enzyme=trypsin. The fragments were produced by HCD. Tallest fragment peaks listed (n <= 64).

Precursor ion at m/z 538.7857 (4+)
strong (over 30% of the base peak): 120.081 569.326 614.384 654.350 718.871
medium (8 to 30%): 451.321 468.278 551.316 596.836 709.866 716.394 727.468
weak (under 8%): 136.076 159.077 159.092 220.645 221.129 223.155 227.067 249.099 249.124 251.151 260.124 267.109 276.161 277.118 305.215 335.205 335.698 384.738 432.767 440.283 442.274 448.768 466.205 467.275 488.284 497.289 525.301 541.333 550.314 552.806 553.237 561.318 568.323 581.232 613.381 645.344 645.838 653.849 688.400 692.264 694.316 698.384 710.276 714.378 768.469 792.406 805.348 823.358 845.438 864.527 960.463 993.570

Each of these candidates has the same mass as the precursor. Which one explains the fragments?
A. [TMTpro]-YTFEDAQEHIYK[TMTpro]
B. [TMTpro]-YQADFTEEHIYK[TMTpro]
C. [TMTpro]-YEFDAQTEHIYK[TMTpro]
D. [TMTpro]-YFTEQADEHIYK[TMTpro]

Option: A; peptide: [TMTpro]-YTFEDAQEHIYK[TMTpro].

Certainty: 0.99
Ion assignments:
y1: 451.321
y2: 614.384
y3: 727.468
y4: 864.527
y4++: 432.767
y5: 993.570
y5++: 497.289
y6++: 561.318
y7++: 596.836
y8++: 654.350
y9++: 718.871
y10++: 792.406
b1: 468.278
b2: 569.326
b3: 716.394
b4: 845.438
b5: 960.463
y5-H2O++: 488.284
y6-NH3++: 552.806
y8-H2O++: 645.344
y8-NH3++: 645.838
y9-H2O++: 709.866
b2-H2O: 551.316
b3-H2O: 698.384
a1: 440.283
a2: 541.333
a3: 688.400
internal TF-CO: 221.129
internal HI-CO: 223.155
internal EH-H2O: 249.099
internal TF: 249.124
internal HI: 251.151
internal EH: 267.109
internal FE: 277.118
internal AQEH: 466.205
Imm-F: 120.081
Imm-Y: 136.076
intact tag: 305.215